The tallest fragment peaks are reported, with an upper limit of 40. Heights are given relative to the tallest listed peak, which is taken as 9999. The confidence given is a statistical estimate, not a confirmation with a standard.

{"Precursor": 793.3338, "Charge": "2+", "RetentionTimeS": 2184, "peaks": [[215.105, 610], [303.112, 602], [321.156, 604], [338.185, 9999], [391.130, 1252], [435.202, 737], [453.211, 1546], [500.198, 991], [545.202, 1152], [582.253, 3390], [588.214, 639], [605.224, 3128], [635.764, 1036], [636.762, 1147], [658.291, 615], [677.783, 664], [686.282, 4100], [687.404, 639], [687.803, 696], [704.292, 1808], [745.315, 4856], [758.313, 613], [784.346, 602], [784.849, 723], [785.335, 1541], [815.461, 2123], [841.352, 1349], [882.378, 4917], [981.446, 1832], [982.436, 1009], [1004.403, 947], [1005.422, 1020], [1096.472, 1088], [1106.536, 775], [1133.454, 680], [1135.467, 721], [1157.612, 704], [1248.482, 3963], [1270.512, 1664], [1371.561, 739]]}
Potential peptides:
1) DVTC(pam)DVHYEN(deam)YR - very high, 99%
Calculated mass: 1584.6515 Da
Explained intensity: 77%
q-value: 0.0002
Protein match: Septin-5 (SEPTIN5, Q99719)
Residues: 297-308
Organism: Homo sapiens
Residues whose order the peaks leave open: D1-V2, Y11-R12
Peak labels:
338.19: y2+
453.21: y3+
582.25: y4+
745.32: y5+
882.38: y6+
981.45: y7+
1096.47: y8+
1270.51: y9+
635.76: y9++
1371.56: y10+
686.28: y10++
215.11: b2+
605.22: b5+
704.29: b6+
841.35: b7+
1004.40: b8+
1133.45: b9+
1248.48: b10+
321.16: y2-NH3+
435.20: y3-H2O+
677.78: y10-NH3++
391.13: int. TC(pam)D
545.20: int. HYEN(deam)

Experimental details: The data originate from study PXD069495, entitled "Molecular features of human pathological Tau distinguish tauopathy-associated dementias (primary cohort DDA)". Species sampled: Homo sapiens. The sample: material: cerebral cortex; clinical group: chronic traumatic encephalopathy; extract: sarkosyl-insoluble fraction. Digestion enzyme: trypsin. The data come from timsTOF Pro.